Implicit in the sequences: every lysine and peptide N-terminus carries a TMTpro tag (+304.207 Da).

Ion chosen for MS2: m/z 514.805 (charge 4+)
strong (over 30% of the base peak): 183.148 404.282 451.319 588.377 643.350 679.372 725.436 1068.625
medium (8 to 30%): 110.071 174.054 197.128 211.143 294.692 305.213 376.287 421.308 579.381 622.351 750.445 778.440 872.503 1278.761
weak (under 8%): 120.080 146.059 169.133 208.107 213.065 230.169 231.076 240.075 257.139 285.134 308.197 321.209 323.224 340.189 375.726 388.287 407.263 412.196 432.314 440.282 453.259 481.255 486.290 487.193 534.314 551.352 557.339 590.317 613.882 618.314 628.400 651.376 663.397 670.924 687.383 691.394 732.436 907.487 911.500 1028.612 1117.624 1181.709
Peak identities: 110.071 = H immonium; 120.080 = F immonium; 169.133 = internal VP-28; 183.148 = internal PI-28; 197.128 = internal VP; 211.143 = internal PI; 257.139 = internal FH-28; 285.134 = internal FH; 294.692 = y2(2+); 305.213 = intact tag; 308.197 = internal PIP; 376.287 = a1; 404.282 = b1; 407.263 = internal VPIP; 451.319 = y1; 481.255 = internal PVFH; 486.290 = y5(2+); 588.377 = y2; 618.314 = internal PVFHH; 622.351 = b2; 651.376 = a3; 679.372 = b3; 691.394 = internal PIPVFH; 725.436 = y3; 750.445 = a4; 778.440 = b4; 872.503 = y4; 1068.625 = y6; 1181.709 = y7; 1278.761 = y8
Top hit: VW(+31.99)GVPIPVFHHK
Reliability: 90%
Chemical formula: C87[13C]14H152N20[15N]4O21
Theoretical neutral mass: 2055.1915 Da
Species: Mus musculus
Observed mass: 2055.191 Da
Stretches of unproven order: none

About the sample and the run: The analysed material came from Mus musculus. Experimental condition: strain: C57BL/6J; genotype: wild type; mixed in run: ages 6, 15, 24 and 30 months. Cleavage enzyme: trypsin. Instrument: Orbitrap Fusion Lumos.